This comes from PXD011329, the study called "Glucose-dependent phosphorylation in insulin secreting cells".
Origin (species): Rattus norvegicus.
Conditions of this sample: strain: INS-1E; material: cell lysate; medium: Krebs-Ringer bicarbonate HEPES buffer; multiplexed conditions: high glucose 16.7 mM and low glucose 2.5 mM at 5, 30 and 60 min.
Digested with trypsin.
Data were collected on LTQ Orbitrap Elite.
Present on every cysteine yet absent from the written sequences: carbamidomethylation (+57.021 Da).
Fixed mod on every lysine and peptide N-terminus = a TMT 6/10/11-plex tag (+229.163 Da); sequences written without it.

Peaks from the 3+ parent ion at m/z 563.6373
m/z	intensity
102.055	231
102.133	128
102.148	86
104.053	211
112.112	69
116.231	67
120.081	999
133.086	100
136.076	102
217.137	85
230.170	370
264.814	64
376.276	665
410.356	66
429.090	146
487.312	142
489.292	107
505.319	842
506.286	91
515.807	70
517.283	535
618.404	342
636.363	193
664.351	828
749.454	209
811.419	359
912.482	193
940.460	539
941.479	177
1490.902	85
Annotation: 376.276 [y1 +K], 505.319 [y2 +E], 618.404 [y3 +L], 517.283 [b3 +SAE], 664.351 [b4 +F], 811.419 [b5 +F], 940.460 [b6 +E], 487.312 [y2-H2O], 489.292 [a3], 102.055 [immonium E], 104.053 [immonium M], 120.081 [immonium F], 230.170 [cleaved tag]
Hits:
1. SAEFFEMLEK [99%]
Formula: C72[13C]8H123N13[15N]2O22S; Share of listed intensity explained: 76%; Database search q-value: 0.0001; Observed mass: 1687.890 Da